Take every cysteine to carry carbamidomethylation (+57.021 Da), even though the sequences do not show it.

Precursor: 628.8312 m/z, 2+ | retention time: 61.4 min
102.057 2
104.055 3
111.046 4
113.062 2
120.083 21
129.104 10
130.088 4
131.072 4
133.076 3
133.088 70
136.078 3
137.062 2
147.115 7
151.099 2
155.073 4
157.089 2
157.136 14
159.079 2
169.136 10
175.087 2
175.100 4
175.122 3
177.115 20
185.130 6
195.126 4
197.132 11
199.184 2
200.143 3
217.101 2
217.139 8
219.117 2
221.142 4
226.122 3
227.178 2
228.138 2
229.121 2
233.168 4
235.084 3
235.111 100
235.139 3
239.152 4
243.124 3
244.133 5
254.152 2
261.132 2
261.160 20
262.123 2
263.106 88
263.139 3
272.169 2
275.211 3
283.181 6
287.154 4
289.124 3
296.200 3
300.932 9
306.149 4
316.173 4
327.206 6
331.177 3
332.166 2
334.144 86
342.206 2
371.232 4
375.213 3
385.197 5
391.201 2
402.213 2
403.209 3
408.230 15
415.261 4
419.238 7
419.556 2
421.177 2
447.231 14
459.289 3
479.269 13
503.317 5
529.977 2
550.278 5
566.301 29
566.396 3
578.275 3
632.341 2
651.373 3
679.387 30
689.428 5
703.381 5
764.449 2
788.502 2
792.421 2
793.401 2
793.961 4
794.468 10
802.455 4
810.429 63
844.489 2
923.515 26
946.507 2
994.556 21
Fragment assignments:
- 147.115: y1
- 261.160: y2
- 408.230: y3
- 479.269: y4
- 566.301: y5
- 679.387: y6
- 810.429: y7
- 923.515: y8
- 994.556: y9
- 263.106: b2
- 334.144: b3
- 447.231: b4
- 578.275: b5
- 129.104: y1-H2O
- 130.088: y1-NH3
- 244.133: y2-NH3
- 391.201: y3-NH3
- 792.421: y7-H2O
- 793.401: y7-NH3
- 235.111: a2
- 306.149: a3
- 419.238: a4
- 550.278: a5
- 157.136: int AI-CO
- 159.079: int SA
- 185.130: int AI
- 219.117: int FA
- 262.123: int FN
- 316.173: int AIM
- 403.209: int MLSA
- 104.055: M immonium
- 120.083: F immonium
Top hit: DFAIMLSAFNK (prob. 0.99)
Formula: C58H89N13O16S | Calculated mass: 1255.6271 Da | Mass error: +16.5 ppm | Bonds covered: 9 of 10 | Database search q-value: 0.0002

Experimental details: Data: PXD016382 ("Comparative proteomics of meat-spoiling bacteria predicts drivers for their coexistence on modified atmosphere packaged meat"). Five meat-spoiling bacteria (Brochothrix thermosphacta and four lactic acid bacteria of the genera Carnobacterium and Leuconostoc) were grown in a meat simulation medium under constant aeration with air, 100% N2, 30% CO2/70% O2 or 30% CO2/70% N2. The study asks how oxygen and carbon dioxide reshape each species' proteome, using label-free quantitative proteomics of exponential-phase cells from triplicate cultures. Peptides were produced with trypsin as the protease. Peptides were fragmented with HCD and the spectra were recorded on Q Exactive HF-X.